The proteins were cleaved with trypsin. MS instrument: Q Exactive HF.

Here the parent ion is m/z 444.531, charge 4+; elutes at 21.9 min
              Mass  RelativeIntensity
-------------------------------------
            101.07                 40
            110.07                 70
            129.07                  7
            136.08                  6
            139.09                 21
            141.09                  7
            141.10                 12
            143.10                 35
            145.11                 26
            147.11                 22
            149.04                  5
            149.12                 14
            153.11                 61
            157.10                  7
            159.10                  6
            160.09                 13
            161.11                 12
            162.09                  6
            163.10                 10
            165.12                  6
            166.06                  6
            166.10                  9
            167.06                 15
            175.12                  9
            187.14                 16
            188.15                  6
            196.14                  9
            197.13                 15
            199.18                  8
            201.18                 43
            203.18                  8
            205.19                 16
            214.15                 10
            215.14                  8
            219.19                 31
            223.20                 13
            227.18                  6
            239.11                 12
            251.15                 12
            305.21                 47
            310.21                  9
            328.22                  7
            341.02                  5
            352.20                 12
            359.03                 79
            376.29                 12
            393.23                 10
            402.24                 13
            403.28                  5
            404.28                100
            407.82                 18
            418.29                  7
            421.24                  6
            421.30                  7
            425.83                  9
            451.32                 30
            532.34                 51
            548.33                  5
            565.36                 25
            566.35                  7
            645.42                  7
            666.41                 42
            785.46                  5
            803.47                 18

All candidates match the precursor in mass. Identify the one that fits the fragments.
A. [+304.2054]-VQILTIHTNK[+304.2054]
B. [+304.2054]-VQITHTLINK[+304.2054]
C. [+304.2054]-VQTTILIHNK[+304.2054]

A
Matching b and y ions: 8 for A, 5 for B and 4 for C.

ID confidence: 0.99
Fragment ions: 101.07 is immonium Q | 110.07 is immonium H | 305.21 is cleaved tag | 310.21 is int(ILT-H2O) | 328.22 is int(ILT) | 352.20 is int(TIH) | 376.29 is a1 | 393.23 is y4-H2O++ | 402.24 is y4++ | 404.28 is b1 | 451.32 is y1 | 532.34 is b2 | 548.33 is y2-NH3 | 565.36 is y2 | 645.42 is b3 | 666.41 is y3 | 803.47 is y4